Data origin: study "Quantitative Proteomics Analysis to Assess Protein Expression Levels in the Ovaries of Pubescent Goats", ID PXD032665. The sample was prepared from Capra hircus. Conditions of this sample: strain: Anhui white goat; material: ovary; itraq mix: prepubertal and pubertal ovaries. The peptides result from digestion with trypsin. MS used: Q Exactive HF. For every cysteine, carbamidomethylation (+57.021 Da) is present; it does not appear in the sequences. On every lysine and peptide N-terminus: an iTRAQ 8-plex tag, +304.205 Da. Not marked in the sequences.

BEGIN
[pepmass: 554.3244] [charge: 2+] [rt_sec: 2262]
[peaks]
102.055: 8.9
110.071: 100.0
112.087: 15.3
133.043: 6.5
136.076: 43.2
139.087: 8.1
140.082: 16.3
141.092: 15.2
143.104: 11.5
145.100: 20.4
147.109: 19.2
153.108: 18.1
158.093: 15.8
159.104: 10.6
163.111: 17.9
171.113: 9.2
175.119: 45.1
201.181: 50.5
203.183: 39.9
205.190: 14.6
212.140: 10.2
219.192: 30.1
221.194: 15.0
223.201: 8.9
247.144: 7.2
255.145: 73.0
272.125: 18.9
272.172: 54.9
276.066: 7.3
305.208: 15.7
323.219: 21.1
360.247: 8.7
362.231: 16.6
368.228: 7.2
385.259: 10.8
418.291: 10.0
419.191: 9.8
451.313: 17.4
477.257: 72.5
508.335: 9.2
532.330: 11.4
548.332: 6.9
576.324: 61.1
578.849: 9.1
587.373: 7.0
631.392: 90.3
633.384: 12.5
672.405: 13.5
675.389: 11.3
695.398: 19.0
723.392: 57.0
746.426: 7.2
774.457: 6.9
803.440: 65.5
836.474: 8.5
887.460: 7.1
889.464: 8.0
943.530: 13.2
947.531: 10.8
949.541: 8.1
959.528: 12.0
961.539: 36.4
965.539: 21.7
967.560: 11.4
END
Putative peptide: GDVFIPR
Reliability: 0.99
Other possibilities: nothing close
Mods: only the fixed ones
Precursor error: -4.4 ppm
Matched intensity: 40%
Bonds covered: 6 of 6
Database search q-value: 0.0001
Fragment ions:
m/z 175.119: y1
m/z 272.172: y2
m/z 385.259: y3
m/z 532.330: y4
m/z 631.392: y5
m/z 746.426: y6
m/z 362.231: b1
m/z 477.257: b2
m/z 576.324: b3
m/z 723.392: b4
m/z 836.474: b5
m/z 158.093: y1-17
m/z 255.145: y2-17
m/z 368.228: y3-17
m/z 548.332: a3
m/z 695.398: a4
m/z 112.087: immonium R-17